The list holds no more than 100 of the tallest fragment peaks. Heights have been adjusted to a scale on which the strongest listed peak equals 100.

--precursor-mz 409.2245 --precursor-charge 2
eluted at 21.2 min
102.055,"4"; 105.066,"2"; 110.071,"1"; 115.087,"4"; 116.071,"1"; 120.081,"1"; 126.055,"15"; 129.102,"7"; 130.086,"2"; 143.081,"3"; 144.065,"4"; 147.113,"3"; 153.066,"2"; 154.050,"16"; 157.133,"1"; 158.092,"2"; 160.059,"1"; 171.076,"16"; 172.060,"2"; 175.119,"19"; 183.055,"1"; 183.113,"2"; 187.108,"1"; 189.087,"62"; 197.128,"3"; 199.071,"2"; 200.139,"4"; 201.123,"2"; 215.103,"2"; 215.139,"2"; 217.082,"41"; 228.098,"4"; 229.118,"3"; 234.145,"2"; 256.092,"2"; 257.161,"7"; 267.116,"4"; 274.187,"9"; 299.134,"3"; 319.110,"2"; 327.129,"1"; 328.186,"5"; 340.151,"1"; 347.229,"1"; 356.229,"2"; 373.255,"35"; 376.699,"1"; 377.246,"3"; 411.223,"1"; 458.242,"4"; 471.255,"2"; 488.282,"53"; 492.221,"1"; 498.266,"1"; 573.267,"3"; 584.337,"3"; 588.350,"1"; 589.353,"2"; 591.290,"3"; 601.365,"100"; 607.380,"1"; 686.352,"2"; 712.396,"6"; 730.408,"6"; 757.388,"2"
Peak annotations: y1 = 175.119 | y2 = 274.187 | y3 = 373.255 | y4 = 488.282 | y5 = 601.365 | y6 = 730.408 | b2 = 217.082 | y1-17 = 158.092 | y2-17 = 257.161 | y3-17 = 356.229 | y4-17 = 471.255 | y5-17 = 584.337 | y6-18 = 712.396 | b2-18 = 199.071 | a2 = 189.087 | internal DV-28 = 187.108 | internal LD-28 = 201.123 | internal DV = 215.103 | internal LD = 229.118 | internal LDV = 328.186 | imm(E) = 102.055
Rank 1: SELDVVR
Confidence in the match: very high, 99%
Modified residues: none | Elemental formula: C34H60N10O13 | Mass error: +0.4 ppm | Explained intensity: 72% | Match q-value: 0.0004 | Protein match: TOM1-like protein 2 (TOM1L2, Q6ZVM7) | Taxon: Homo sapiens | Observed mass: 816.434 Da | Residues the ladder does not order: none

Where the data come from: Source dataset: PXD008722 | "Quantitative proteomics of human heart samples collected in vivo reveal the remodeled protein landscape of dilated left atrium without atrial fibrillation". Species of origin: Homo sapiens. Sample details: material: right atrium biopsy; clinical group: mitral valve regurgitation; fraction: 9. The peptides come from proteins digested with trypsin. Measured on Q Exactive (HCD).